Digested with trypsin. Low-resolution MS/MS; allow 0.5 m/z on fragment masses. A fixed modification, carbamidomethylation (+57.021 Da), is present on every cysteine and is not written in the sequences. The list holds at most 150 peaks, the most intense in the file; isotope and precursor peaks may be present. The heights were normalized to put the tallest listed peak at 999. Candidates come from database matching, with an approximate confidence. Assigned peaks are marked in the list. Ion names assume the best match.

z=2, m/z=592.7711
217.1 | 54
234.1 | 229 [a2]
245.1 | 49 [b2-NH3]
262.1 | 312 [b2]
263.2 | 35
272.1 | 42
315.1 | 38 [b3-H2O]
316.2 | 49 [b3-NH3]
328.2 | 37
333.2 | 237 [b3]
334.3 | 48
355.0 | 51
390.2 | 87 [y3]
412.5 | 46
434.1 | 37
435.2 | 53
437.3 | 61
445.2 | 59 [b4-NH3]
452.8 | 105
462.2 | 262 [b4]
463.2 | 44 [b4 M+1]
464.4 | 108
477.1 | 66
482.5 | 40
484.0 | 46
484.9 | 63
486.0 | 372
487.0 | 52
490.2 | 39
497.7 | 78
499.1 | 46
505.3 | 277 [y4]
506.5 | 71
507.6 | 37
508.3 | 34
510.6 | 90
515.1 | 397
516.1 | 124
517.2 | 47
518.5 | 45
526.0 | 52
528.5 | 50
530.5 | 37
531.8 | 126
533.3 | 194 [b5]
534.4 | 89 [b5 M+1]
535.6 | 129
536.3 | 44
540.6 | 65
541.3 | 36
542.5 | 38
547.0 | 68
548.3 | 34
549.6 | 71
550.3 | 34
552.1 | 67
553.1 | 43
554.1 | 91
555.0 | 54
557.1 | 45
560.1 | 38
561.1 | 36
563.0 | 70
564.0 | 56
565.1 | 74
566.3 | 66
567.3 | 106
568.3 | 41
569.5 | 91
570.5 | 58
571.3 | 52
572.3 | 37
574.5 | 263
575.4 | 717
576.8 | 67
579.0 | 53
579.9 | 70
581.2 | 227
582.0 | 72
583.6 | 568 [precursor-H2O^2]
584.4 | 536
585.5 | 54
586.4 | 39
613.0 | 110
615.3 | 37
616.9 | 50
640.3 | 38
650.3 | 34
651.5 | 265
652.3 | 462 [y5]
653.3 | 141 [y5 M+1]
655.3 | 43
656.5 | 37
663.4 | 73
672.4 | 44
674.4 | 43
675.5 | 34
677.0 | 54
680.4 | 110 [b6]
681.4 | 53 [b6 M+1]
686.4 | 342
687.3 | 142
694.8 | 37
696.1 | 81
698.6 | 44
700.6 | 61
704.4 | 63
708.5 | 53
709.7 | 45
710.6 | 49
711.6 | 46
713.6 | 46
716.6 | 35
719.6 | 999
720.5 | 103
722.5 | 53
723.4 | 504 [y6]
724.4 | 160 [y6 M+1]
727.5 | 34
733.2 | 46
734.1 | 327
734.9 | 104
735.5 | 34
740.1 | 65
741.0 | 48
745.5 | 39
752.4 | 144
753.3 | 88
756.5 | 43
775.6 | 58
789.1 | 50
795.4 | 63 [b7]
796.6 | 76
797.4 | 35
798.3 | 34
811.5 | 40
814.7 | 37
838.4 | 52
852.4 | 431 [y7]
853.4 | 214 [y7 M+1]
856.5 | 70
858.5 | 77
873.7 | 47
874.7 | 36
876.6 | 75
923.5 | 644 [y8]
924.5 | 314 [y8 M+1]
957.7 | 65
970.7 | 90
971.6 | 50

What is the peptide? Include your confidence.
NFAEAFDTNR
Chance of being right: 99%
Other candidates: none close

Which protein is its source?
Pherophorin domain-containing protein (CHLRE_03g1611501v5, A0A2K3DWF0), residues 186 to 195.

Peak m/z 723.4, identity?
The signal at m/z 723.4 corresponds to y6, namely the last 6 residues (AFDTNR), charge 1+.